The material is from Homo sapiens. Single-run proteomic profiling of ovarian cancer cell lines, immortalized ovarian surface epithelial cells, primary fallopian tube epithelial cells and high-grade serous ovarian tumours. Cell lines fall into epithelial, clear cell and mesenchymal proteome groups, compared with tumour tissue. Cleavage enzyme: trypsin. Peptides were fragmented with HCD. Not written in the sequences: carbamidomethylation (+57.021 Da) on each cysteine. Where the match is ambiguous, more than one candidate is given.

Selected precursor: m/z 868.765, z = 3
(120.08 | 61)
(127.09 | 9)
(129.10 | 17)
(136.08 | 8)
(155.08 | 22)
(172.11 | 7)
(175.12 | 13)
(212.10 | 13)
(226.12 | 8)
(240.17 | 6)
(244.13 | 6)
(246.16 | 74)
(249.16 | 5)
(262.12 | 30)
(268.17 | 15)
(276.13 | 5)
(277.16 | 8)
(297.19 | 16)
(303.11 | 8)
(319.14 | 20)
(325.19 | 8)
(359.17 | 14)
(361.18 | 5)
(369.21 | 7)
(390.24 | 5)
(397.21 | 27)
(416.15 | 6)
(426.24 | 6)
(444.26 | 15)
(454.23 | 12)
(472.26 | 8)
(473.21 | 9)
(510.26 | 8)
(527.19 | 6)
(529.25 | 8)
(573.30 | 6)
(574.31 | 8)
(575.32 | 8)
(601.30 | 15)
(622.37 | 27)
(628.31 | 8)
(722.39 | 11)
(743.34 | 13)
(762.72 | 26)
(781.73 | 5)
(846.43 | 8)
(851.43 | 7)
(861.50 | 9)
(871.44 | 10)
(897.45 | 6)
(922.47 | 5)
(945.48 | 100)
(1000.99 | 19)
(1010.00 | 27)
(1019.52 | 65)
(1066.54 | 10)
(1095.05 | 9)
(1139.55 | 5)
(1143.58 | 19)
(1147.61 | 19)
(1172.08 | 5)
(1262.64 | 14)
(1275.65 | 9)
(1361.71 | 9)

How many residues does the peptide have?
Number of residues: 24.

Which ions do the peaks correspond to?
y1 +R (175.12), y2 +A (246.16), y3 +D (361.18), y5 +TI (575.32), y6 +F (722.39), y7 +E (851.43), y8 +A (922.47), y9 +P (1019.52), y9²⁺ (510.26), y10 +K (1147.61), y10²⁺ (574.31), y11 +D (1262.64), y12 +V (1361.71), y15²⁺ +GCI (846.43), y17²⁺ +PT (945.48), y18²⁺ +E (1010.00), y19²⁺ +L (1066.54), y20²⁺ +G (1095.05), y21²⁺ +P (1143.58), y21³⁺ (762.72), y22²⁺ +G (1172.08), y22³⁺ (781.73), b2 +[Carbamyl]-AF (262.12), b3 +G (319.14), b5 +PG (473.21), y18-H2O²⁺ (1000.99), int. GP-CO (127.09), int. GP (155.08), int. GPG (212.10), int. DK (244.13), int. PGL (268.17), int. KPA (297.19), int. GPGL (325.19), int. FGPG (359.17), int. PGLE (397.21), int. KPAE (426.24), int. PTGCI (529.25), int. PTGCIV (628.31), imm(F) (120.08)

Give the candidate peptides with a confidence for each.
[Carbamyl]-AFGPGLEPTGCIVDKPAEFTIDAR
Match probability: 0.99
Could also be: none